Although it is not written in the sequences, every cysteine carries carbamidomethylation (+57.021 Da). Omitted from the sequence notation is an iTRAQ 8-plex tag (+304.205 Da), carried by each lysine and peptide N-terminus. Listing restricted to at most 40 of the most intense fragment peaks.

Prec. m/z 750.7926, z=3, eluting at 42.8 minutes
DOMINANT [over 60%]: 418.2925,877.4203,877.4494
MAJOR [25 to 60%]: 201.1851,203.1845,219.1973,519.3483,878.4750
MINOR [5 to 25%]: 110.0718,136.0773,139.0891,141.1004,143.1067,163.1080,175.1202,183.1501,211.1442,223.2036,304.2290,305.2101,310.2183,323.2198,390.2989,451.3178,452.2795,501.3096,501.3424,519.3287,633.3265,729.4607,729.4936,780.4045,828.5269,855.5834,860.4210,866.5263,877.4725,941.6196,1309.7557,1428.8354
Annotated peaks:
175.1202 y1 +R
633.3265 y6
780.4045 y7 +F
877.4494 y8 +P
1309.7557 y9 +K
866.5263 y13++
418.2925 b1 +L
519.3483 b2 +T
729.4936 b4 +PL
941.6196 b6 +VL
860.4210 y8-NH3
501.3424 b2-H2O
390.2989 a1
Possible identities:
1. LTPLVLKPFGNSISR: high, 99%
Modified residues: only the fixed ones | Elemental formula: C90[13C]14H176N26[15N]2O26 | Calculated monoisotopic mass: 2249.3721 Da | Mass error: -7.2 ppm | Share of listed intensity explained: 38% | Backbone bonds with an ion: 8 of 14 | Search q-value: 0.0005 | Taxon: Felis catus | Observed mass: 2249.356 Da

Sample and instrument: Taxon: Felis catus. The sample: time: 7 days post-infection. Protease for the digest: trypsin. Data were collected on TripleTOF 5600.